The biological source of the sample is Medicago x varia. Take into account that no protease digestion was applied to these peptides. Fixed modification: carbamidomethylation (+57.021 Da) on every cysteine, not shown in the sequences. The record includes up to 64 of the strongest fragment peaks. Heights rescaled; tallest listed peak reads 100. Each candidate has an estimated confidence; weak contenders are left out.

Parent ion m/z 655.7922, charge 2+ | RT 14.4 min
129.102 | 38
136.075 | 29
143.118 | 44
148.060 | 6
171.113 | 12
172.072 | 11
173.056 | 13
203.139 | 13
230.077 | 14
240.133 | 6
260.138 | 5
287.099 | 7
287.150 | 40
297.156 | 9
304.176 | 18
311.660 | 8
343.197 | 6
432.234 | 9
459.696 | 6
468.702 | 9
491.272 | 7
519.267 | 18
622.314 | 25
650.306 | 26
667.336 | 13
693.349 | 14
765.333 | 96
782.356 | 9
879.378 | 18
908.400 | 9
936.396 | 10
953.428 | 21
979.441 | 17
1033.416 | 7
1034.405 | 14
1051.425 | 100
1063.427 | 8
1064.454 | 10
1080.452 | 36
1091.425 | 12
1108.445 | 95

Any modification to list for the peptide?
No reportable modification.

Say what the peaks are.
[(203.14, "y2"), (304.18, "b2"), (432.23, "b4"), (519.27, "b5"), (650.31, "b6"), (765.33, "b7"), (879.38, "b8"), (936.40, "b9"), (468.70, "b9++"), (1051.43, "b10"), (1108.45, "b11"), (287.15, "b2-NH3"), (459.70, "b9-H2O++"), (1033.42, "b10-H2O"), (1034.41, "b10-NH3"), (1091.43, "b11-NH3"), (491.27, "a5"), (622.31, "a6"), (908.40, "a9"), (1080.45, "a11"), (143.12, "GI-CO internal"), (171.11, "GI internal"), (172.07, "NG internal"), (173.06, "GD internal"), (230.08, "DN internal"), (287.10, "DNG internal")]

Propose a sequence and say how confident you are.
- FRAGSMDNGDGIA (almost certain)

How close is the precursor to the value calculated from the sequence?
The m/z calculates to 655.7933, so the error is -1.7 ppm.

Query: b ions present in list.
b2, b4, b5, b6, b7, b8, b9, b10 and b11.

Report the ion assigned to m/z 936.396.
The peak at m/z 936.396 is the ion b9, which here means the first 9 residues (FRAGSMDNG), charge 1+.

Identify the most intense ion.
Ion b10 is the peak at m/z 1051.425: the first 10 residues (FRAGSMDNGD), charge 1+.